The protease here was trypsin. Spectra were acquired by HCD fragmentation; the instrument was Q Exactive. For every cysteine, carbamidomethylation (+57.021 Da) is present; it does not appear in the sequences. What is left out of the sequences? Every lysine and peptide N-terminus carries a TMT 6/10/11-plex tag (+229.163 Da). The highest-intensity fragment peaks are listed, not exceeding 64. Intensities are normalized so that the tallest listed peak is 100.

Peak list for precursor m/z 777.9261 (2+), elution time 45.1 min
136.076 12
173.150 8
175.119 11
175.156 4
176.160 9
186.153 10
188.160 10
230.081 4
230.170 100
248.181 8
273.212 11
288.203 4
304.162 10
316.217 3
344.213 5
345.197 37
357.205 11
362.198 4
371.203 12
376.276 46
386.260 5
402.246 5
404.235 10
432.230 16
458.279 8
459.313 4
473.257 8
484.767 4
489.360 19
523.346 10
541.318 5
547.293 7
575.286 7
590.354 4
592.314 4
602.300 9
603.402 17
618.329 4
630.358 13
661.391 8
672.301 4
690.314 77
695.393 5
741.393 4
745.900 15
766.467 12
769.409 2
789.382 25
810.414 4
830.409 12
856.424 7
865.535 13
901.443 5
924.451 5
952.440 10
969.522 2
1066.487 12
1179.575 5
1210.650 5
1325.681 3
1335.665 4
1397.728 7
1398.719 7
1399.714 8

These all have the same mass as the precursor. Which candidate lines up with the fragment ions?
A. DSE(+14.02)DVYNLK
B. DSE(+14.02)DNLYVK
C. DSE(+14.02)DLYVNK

A; DSE(+14.02)DVYNLK.

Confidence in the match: good
Peak annotations: 136.08 is Imm-Y, 230.17 is tag ion, 345.20 is b(1), 376.28 is y(1), 404.24 is a(2), 432.23 is b(2), 489.36 is y(2), 547.29 is a(3), 575.29 is b(3), 603.40 is y(3), 672.30 is b(4)-H2O, 690.31 is b(4), 766.47 is y(4), 769.41 is p-NH3++, 789.38 is b(5), 865.54 is y(5), 924.45 is a(6), 952.44 is b(6), 1066.49 is b(7), 1179.58 is b(8), 1210.65 is y(8)